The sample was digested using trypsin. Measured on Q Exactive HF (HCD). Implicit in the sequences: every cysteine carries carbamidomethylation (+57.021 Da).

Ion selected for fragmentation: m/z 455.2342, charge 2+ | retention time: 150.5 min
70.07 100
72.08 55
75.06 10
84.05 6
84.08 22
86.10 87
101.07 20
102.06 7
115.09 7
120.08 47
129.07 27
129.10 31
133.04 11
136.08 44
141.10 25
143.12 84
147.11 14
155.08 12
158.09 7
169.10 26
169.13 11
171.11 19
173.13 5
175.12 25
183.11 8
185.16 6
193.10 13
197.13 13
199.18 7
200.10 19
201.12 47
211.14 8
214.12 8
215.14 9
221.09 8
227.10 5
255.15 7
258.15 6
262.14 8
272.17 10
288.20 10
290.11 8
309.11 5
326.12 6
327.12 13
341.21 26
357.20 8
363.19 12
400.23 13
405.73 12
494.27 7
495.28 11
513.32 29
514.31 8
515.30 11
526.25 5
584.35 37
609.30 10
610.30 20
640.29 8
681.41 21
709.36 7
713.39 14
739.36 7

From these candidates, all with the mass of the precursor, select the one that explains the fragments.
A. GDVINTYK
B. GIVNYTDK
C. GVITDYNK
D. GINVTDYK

B fits best. Matched b and y ions by option: 1 for A, 7 for B, 2 for C and 4 for D.

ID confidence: confident, 99%
Peak labels:
* 72.08 = imm. V
* 84.08 = imm. K-17
* 86.10 = imm. L/I
* 129.10 = y1-18
* 136.08 = imm. Y
* 143.12 = a2
* 147.11 = y1
* 171.11 = b2
* 262.14 = y2
* 363.19 = y3
* 526.25 = y4
* 640.29 = y5
* 739.36 = y6